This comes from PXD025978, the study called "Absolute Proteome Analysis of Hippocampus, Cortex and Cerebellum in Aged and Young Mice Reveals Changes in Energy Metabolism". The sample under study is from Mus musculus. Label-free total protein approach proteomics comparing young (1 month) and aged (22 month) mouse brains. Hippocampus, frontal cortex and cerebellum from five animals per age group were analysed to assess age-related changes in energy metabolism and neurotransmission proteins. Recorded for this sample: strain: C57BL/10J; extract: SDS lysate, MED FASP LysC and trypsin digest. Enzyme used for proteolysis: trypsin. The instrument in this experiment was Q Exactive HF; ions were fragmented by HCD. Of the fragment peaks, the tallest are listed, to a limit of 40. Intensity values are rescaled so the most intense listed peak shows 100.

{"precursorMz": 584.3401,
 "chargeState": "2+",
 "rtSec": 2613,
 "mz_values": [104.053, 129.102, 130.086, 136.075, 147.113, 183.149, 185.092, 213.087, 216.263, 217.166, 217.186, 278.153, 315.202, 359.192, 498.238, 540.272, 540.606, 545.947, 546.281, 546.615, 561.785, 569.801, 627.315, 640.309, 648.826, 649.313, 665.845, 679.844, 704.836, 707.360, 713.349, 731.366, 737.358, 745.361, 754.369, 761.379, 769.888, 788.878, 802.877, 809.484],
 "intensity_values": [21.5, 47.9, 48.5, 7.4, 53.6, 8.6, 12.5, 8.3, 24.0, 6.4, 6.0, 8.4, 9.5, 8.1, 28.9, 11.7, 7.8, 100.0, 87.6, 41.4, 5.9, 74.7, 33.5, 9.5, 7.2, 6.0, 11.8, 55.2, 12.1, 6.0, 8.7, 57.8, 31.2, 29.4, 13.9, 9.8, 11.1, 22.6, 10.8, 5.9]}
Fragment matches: {"147.113": "y1 +K", "359.192": "y3 +PD", "809.484": "b7", "129.102": "y1-18", "130.086": "y1-17"}
Candidates: {"LTDIRPIPDK": "toss-up"}
Measured neutral mass: 1166.666 Da